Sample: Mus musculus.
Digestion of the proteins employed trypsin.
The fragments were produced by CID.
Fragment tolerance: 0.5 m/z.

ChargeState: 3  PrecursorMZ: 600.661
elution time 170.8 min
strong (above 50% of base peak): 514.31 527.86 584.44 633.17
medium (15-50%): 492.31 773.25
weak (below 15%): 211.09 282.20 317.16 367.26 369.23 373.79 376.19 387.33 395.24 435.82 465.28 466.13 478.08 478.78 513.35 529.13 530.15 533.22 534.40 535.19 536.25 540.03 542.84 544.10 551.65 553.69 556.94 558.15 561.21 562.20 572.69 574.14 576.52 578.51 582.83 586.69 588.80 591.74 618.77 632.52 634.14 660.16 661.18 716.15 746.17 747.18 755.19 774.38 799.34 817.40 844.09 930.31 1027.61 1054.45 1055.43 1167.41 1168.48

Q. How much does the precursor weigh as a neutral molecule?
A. Evaluating 3 × (m/z − 1.00728) gives 1798.961 Da.

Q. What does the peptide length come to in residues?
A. Peptide length = 14 residues.

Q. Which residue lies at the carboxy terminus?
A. Arginine, i.e. R.

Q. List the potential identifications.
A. (+229.16)-AMEVLPLALPS(+79.97)PPR (confidence 99%)

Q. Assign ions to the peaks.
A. y5++ = 317.16; y3 = 369.23; y6++ = 373.79; b6++ = 435.82; y9-H3PO4++ = 465.28; b7++ = 492.31; y9++ = 514.31; b8++ = 527.86; y5-H3PO4 = 535.19; b9++ = 584.44; y5 = 633.17; y5 iso1 = 634.14; b4 = 660.16; b4 iso1 = 661.18; y6 = 746.17; y6 iso1 = 747.18; b5 = 773.25; b5 iso1 = 774.38; y7 = 817.40; y9 = 1027.61; b8 = 1054.45; b8 iso1 = 1055.43; b9 = 1167.41; b9 iso1 = 1168.48